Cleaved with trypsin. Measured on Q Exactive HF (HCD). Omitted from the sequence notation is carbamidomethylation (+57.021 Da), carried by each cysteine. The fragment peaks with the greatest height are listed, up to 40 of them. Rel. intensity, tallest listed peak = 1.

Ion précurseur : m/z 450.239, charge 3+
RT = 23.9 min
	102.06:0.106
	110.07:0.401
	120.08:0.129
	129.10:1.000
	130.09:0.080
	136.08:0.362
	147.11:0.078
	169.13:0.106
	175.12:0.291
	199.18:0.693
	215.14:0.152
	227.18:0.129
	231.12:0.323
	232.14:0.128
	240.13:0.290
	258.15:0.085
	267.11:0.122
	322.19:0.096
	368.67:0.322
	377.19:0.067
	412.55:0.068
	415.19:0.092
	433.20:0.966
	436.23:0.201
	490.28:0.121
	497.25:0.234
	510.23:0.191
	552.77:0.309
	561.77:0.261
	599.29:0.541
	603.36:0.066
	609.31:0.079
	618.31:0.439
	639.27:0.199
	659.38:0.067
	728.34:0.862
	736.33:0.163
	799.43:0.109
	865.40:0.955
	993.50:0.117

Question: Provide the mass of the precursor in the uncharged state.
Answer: The neutral mass is 1347.695 Da, from (m/z − 1.00728) × 3.

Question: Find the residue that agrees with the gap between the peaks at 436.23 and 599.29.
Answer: The gap amounts to 163.06; the matching residue is tyrosine (Y) at residue mass 163.06.

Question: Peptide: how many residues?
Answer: Number of residues: 10.

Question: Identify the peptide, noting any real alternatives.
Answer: LLEKHEYNFR (99%)

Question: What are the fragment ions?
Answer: 102.06 (imm(E)); 110.07 (imm(H)); 120.08 (imm(F)); 136.08 (imm(Y)); 175.12 (y1); 199.18 (a2); 227.18 (b2); 240.13 (internal EK-H2O); 258.15 (internal EK); 267.11 (internal HE); 322.19 (y2); 412.55 (y9+++); 433.20 (y6++); 436.23 (y3); 497.25 (y7++); 552.77 (y8-H2O++); 561.77 (y8++); 599.29 (y4); 603.36 (b5-H2O); 609.31 (y9-H2O++); 618.31 (y9++); 728.34 (y5); 865.40 (y6); 993.50 (y7)